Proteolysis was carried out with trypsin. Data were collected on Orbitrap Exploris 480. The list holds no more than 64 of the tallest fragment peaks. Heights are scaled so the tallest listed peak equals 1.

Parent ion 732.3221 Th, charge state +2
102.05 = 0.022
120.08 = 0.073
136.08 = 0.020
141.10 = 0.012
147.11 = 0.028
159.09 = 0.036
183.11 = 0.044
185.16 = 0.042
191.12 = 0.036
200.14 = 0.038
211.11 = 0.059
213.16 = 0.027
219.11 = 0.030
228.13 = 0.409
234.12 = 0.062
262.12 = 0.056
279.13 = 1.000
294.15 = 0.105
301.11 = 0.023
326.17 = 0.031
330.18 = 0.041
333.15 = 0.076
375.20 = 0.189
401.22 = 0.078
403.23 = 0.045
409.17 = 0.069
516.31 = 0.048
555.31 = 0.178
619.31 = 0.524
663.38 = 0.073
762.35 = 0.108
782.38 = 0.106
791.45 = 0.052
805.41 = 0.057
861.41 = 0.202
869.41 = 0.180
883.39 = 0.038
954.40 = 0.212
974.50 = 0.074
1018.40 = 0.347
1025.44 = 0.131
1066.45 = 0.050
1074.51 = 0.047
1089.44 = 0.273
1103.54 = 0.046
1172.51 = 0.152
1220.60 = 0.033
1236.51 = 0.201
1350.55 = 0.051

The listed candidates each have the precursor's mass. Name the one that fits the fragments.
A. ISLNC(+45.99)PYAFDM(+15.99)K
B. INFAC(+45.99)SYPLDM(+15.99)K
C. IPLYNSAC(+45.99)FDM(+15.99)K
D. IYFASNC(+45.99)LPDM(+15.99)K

Answer: B
Matched b and y ions per candidate: 4 for A, 12 for B, 4 for C and 5 for D.

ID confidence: very high
Assigned peaks: 120.08 imm F | 136.08 imm Y | 147.11 y1 | 191.12 int FA-CO | 200.14 a2 | 211.11 b2-NH3 | 219.11 int FA | 228.13 b2 | 234.12 int NF-CO | 262.12 int NF | 294.15 y2 | 326.17 int PLD | 375.20 b3 | 409.17 y3 | 555.31 y5-CH4SO | 619.31 y5 | 782.38 y6 | 805.41 y7-CH4SO | 869.41 y7 | 954.40 y8-CH4SO | 1018.40 y8 | 1025.44 y9-CH4SO | 1089.44 y9 | 1172.51 y10-CH4SO | 1236.51 y10 | 1350.55 y11